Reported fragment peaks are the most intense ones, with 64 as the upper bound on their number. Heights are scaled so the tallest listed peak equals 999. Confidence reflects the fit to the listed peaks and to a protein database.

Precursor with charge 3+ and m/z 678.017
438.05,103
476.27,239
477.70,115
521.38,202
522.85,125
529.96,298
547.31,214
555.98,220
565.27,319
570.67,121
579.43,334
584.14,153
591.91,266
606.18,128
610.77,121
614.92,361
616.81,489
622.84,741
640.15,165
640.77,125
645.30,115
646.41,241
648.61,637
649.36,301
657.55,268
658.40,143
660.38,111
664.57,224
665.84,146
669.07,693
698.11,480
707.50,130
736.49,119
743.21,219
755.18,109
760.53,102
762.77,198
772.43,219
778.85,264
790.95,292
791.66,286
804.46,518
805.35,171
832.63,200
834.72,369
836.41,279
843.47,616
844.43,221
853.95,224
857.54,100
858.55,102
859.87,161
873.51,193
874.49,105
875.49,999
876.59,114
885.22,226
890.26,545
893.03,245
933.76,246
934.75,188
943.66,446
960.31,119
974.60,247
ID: [Carbamidomethyl]-MNKTDLINAVAEQADLTK
Match probability: 40%
Also possible: MNK[Carbamidomethyl]TDLINAVAEQADLTK (confidence 15%); M[Carbamidomethyl]NKTDLINAVAEQADLTK (confidence 10%); MNKTD[Carbamidomethyl]LINAVAEQADLTK (confidence 5%)
Same sequence; the site is what is uncertain.
Annotated peaks, taking the likeliest candidate:
476.27: y4+
547.31: y5+
804.46: y7+
875.49: y8+
974.60: y9+
760.53: b6+
873.51: b7+
529.96: b9++
579.43: b10++
614.92: b11++
778.85: b14++
836.41: b15++
893.03: b16++
943.66: b17++
805.35: y7+ 13C
874.49: b7+ 13C
876.59: y8+ 13C

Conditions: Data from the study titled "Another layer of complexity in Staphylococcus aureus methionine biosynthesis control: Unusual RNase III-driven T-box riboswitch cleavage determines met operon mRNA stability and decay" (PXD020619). The biological material was derived from Staphylococcus aureus subsp. aureus str. Newman. The sample: strain: Newman; material: cells; medium: chemically defined medium without methionine; treatment: methionine addition after methionine deprivation; dose: 10 mM methionine; time: 240 min after methionine addition; method: Orbitrap Elite, label-free. The digesting enzyme was trypsin. Ion dissociation was performed by CID. MS2 resolution: low (0.5 m/z tolerance).